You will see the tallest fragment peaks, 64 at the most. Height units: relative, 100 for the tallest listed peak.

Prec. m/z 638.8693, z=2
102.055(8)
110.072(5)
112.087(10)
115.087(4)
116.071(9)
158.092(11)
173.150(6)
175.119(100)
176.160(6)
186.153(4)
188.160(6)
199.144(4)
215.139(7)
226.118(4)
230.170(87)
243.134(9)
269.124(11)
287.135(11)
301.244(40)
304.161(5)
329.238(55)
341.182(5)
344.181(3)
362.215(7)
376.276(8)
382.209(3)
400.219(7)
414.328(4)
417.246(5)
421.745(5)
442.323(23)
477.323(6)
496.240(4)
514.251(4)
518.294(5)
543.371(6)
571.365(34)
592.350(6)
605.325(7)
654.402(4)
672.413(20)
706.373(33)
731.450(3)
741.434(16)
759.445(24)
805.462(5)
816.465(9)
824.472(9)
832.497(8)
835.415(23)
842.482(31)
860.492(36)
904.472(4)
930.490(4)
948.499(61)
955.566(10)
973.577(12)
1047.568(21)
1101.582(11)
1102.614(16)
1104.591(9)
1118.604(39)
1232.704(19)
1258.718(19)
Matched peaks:
* 175.119 = y1+
* 230.170 = cleaved tag
* 948.499 = y8+
* 329.238 = b1+
* 301.244 = a1+
* 860.492 = b6+
* 571.365 = b3+
* 706.373 = y6+
* 842.482 = b6-H2O+
* 759.445 = b5+
* 442.323 = b2+
* 835.415 = y7+
* 672.413 = b4+
* 741.434 = b5-H2O+
* 1102.614 = b8+
* 973.577 = b7+
* 158.092 = y1-NH3+
* 287.135 = y2-NH3+
* 112.087 = imm. R-NH3
* 955.566 = b7-H2O+
* 243.134 = IE internal
* 832.497 = a6+
* 102.055 = imm. E
* 215.139 = TL internal
* 605.325 = y5+
* 400.219 = y3-NH3+
* 543.371 = a3+
* 304.161 = y2+
* 417.246 = y3+
* 518.294 = y4+
* 414.328 = a2+
* 930.490 = y8-H2O+
* 654.402 = b4-H2O+
* 731.450 = a5+
* 344.181 = IET internal
Peptide: [TMT6plex]-VIETSTLER
Certainty: 0.99
Elemental formula: C52[13C]4H98N13[15N]O19; Theoretical neutral mass: 1275.7237 Da; Intensity explained: 75%; Backbone bonds with an ion: 8 of 8; Observed mass: 1275.724 Da

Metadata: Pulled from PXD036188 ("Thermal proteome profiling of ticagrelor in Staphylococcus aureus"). The sample was taken from Staphylococcus aureus. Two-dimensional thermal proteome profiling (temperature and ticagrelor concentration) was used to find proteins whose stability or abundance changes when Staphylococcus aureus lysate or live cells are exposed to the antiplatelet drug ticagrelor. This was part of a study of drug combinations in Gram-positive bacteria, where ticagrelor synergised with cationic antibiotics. The sample: tmt mix: ticagrelor doses and temperatures (2D thermal proteome profiling). Cleaved with trypsin. Spectra were acquired on Q Exactive.